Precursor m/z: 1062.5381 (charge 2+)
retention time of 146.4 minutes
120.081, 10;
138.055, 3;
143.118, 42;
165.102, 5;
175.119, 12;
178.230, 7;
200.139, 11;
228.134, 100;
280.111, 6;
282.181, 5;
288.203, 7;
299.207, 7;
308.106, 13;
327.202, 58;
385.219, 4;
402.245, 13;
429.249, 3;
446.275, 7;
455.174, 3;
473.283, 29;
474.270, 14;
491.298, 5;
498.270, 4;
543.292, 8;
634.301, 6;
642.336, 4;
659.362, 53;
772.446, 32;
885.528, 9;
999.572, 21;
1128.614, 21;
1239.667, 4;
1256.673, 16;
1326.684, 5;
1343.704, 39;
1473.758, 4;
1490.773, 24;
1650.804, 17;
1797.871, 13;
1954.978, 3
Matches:
1) [Carbamidomethyl]-LGVFC[Carbamidomethyl]FSQENIIWANLR - medium, 70%
2) something else - very low, 30%
Labelled peaks:
120.081, 10 "immonium F";
138.055, 3 "?";
143.118, 42 "a1";
165.102, 5 "?";
175.119, 12 "y1";
178.230, 7 "?";
200.139, 11 "a2";
228.134, 100 "b2";
280.111, 6 "internal-FC[Carbamidomethyl]-CO";
282.181, 5 "?";
288.203, 7 "y2";
299.207, 7 "a3";
308.106, 13 "internal-FC[Carbamidomethyl]";
327.202, 58 "b3";
385.219, 4 "y3-NH3";
402.245, 13 "y3";
429.249, 3 "?";
446.275, 7 "a4";
455.174, 3 "internal-FC[Carbamidomethyl]F";
473.283, 29 "y4";
474.270, 14 "b4";
491.298, 5 "?";
498.270, 4 "?";
543.292, 8 "?";
634.301, 6 "b5";
642.336, 4 "y5-NH3";
659.362, 53 "y5";
772.446, 32 "y6";
885.528, 9 "y7";
999.572, 21 "y8";
1128.614, 21 "y9";
1239.667, 4 "?";
1256.673, 16 "y10";
1326.684, 5 "y11-NH3";
1343.704, 39 "y11";
1473.758, 4 "y12-NH3";
1490.773, 24 "y12";
1650.804, 17 "y13";
1797.871, 13 "y14";
1954.978, 3 "?"

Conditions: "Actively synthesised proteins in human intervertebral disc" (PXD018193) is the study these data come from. The sample originates from Homo sapiens. Sample conditions: material: annulus fibrosus; treatment: ex vivo explant culture with heavy arginine and lysine in hypoxia (1% oxygen); time: 7 days; medium: arginine- and lysine-free alpha-MEM with 10% dialysed FBS, Arg6 and Lys4. Proteins were cut into peptides with trypsin. Fragment spectra were generated by HCD and measured on Orbitrap Fusion Lumos.